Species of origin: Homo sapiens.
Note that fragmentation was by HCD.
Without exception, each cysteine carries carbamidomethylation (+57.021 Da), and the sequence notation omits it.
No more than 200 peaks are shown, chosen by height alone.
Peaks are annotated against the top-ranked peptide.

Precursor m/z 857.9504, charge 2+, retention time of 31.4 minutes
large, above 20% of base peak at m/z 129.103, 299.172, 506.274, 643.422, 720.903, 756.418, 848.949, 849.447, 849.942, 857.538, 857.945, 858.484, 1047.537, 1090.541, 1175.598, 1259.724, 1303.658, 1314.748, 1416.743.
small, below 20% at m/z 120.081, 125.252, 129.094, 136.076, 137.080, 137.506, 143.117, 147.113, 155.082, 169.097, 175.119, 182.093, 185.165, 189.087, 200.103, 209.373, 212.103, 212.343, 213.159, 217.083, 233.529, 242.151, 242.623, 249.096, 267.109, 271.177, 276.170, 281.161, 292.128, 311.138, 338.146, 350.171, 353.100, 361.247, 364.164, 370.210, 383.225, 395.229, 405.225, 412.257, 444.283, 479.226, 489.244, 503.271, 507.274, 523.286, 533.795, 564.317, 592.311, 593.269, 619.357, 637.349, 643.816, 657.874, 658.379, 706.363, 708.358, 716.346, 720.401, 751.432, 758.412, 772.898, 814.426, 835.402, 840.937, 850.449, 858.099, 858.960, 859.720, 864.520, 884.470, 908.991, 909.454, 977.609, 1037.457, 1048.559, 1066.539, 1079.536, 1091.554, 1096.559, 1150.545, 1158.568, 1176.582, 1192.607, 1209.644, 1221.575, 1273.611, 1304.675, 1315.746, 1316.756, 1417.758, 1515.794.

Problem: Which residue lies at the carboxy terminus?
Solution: The residue is arginine (R).

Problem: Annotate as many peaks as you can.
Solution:
| m/z | ion |
|---|---|
| 120.081 | imm F |
| 136.076 | imm Y |
| 175.119 | y1 |
| 182.093 | b2-H2O |
| 185.165 | int. VL-CO |
| 200.103 | b2 |
| 213.159 | int. VL |
| 242.151 | int. LQ |
| 271.177 | a3 |
| 281.161 | b3-H2O |
| 292.128 | int. QY |
| 299.172 | b3 |
| 370.210 | int. LQQ |
| 395.229 | b4-NH3 |
| 412.257 | b4 |
| 489.244 | y4-NH3 |
| 506.274 | y4 |
| 507.274 | y4 13C |
| 523.286 | b5-NH3 |
| 619.357 | y5 |
| 643.816 | y10-NH3^2 |
| 756.418 | y6 |
| 758.412 | y12^2 |
| 848.949 | precursor-H2O^2 |
| 849.447 | precursor-NH3^2 |
| 849.942 | precursor-NH3^2 13C |
| 850.449 | precursor-NH3^2 13C2 |
| 884.470 | y7 |
| 1047.537 | y8 |
| 1079.536 | b9-NH3 |
| 1096.559 | b9 |
| 1158.568 | y9-NH3 |
| 1175.598 | y9 |
| 1192.607 | b10-NH3 |
| 1209.644 | b10 |
| 1303.658 | y10 |
| 1416.743 | y11 |
| 1417.758 | y11 13C |
| 1515.794 | y12 |

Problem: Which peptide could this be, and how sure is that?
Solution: QAVLQQYQHLPSFR, 90%

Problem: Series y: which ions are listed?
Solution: y1, y4, y5, y6, y7, y8, y9, y10, y11 and y12.

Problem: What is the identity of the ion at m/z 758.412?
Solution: m/z 758.412: y12^2, the last 12 residues (VLQQYQHLPSFR), charge 2+.

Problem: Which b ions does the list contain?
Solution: b2, b3, b4, b9 and b10.

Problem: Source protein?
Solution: Vacuolar protein sorting-associated protein 51 homolog (VPS51, Q9UID3), residues 207 to 220.